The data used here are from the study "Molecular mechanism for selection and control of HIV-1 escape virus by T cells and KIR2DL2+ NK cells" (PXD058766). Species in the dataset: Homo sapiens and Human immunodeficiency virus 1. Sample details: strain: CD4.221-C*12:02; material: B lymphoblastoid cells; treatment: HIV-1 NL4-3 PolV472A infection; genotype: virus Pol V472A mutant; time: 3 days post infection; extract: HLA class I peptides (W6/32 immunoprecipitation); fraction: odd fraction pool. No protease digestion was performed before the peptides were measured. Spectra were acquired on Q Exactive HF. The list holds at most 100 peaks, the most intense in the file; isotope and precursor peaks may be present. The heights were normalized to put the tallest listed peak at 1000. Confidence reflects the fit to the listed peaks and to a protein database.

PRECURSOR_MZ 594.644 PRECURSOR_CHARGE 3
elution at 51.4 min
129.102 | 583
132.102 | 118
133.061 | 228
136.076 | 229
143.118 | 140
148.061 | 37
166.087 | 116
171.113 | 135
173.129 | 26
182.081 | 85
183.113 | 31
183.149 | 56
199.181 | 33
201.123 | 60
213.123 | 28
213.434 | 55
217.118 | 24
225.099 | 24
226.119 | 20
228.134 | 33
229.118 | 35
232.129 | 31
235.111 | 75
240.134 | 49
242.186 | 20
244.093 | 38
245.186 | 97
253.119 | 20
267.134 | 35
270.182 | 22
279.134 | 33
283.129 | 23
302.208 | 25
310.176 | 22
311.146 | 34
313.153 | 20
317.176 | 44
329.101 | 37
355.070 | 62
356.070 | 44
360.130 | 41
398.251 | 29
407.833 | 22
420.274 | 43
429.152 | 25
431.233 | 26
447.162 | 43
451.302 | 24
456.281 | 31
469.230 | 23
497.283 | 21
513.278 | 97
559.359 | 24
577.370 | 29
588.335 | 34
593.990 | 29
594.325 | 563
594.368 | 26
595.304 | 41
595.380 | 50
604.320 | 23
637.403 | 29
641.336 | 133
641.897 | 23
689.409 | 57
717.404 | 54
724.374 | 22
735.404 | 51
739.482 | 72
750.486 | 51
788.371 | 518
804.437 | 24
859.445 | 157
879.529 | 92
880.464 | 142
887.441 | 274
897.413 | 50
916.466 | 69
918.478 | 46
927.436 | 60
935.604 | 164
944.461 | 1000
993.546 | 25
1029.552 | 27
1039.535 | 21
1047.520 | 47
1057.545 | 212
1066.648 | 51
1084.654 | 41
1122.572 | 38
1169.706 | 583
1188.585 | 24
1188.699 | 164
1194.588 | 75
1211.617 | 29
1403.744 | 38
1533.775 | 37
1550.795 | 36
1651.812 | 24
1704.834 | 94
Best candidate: LNGRYISNEFKVEVN
Chance of being right: 90%
Modifications: none
Matched intensity: 12%
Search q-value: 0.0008
Source protein: Calsyntenin-1 (CLSTN1, O94985)
Measured neutral mass: 1780.910 Da
Assignments: immonium Y at 136.076, y1 at 133.061, b10 at 1194.588, a6 at 689.409, b6 at 717.404, y6 at 735.404, b9 at 1047.520, b8 at 918.478, b12-H2O at 1403.744, b13-NH3 at 1533.775, b13 at 1550.795, y5 at 588.335, b2 at 228.134, y2 at 232.129, b7 at 804.437, y14-NH3 at 1651.812, b5 at 604.320